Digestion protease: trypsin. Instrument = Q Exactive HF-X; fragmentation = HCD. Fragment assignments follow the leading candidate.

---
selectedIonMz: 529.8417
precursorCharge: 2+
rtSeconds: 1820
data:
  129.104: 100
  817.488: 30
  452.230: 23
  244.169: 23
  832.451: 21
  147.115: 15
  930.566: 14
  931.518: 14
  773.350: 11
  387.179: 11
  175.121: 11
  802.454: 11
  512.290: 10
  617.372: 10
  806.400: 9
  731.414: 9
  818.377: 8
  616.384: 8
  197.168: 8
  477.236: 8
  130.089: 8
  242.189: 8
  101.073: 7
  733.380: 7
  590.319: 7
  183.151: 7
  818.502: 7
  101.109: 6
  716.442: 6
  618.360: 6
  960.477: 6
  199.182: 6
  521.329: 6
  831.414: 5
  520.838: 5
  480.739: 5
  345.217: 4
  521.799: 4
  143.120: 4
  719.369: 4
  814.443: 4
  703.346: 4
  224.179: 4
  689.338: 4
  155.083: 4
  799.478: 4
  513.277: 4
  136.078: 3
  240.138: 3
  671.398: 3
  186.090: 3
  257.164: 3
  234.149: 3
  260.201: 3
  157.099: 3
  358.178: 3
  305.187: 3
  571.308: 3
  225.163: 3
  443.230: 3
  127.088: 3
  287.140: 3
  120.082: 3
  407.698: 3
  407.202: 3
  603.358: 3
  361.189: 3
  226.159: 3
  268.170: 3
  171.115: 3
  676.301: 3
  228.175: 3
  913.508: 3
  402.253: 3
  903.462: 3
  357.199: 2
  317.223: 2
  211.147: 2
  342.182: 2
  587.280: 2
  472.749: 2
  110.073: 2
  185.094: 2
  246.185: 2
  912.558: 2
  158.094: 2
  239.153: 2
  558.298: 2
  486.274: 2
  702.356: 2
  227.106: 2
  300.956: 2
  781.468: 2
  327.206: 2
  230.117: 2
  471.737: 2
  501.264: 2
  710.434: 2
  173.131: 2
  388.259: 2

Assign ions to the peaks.
y1 +K 147.115; y2 +I 260.201; y3 +Q 388.259; y5 +TQ 617.372; y6 +V 716.442; y7 +T 817.488; y8 +L 930.566; b2 +KL 242.189; b7 799.478; b8 +I 912.558; y1-18 129.104; y1-17 130.089; b2-18 224.179; b2-17 225.163; b6-18^2 327.206; b7-18 781.468; a1 101.109; precursor-18^2 520.838; precursor-17^2 521.329; immonium Q 101.073

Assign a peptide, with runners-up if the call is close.
1. KLTVTQQIK, 99%

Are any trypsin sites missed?
Number missed: 1, directly after K1.